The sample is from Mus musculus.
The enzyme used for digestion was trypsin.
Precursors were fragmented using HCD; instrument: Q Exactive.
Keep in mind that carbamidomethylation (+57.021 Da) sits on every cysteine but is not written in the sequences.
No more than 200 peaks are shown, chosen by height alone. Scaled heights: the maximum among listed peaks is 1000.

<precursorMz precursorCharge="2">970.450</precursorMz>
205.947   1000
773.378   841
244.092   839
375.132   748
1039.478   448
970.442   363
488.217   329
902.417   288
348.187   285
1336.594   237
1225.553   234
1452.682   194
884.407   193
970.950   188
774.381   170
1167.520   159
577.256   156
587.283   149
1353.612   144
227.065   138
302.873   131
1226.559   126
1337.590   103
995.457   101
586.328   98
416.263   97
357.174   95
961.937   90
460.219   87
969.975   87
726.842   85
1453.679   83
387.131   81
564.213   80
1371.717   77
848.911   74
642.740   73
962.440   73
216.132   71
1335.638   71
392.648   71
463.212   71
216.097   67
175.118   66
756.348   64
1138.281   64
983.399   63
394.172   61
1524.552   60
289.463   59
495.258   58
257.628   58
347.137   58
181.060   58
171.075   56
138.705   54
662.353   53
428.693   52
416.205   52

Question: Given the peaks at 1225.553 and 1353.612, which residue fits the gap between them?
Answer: A gap of 128.059 fits glutamine (Q), residue mass 128.059.

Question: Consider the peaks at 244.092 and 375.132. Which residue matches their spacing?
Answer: The two peaks differ by 131.040; this matches methionine (M), residue mass 131.040.

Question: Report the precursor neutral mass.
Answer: Applying (m/z − 1.00728) × 2 yields 1938.885 Da.

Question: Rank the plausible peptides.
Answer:
* DQMLVQWHEPVNDGGSK (prob. 0.99)

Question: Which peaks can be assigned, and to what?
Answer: 216.097 (a2), 216.132 (y2-H2O), 227.065 (b2-NH3), 244.092 (b2), 347.137 (a3), 348.187 (y4), 375.132 (b3), 460.219 (a4), 463.212 (y5), 488.217 (b4), 577.256 (y6), 587.283 (b5), 726.842 (y13 2+), 756.348 (y8-NH3), 773.378 (y8), 774.381 (y8 13C), 848.911 (y15 2+), 902.417 (y9), 961.937 (precursor-NH3 2+), 962.440 (precursor-NH3 2+ 13C), 970.442 (precursor 2+), 970.950 (precursor 2+ 13C), 1039.478 (y10), 1167.520 (b9), 1225.553 (y11), 1226.559 (y11 13C), 1336.594 (y12-NH3), 1337.590 (y12-NH3 13C), 1353.612 (y12), 1452.682 (y13), 1453.679 (y13 13C)

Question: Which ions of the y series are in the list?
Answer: y4, y5, y6, y8, y9, y10, y11, y12, y13 and y15.

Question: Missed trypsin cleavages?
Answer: No.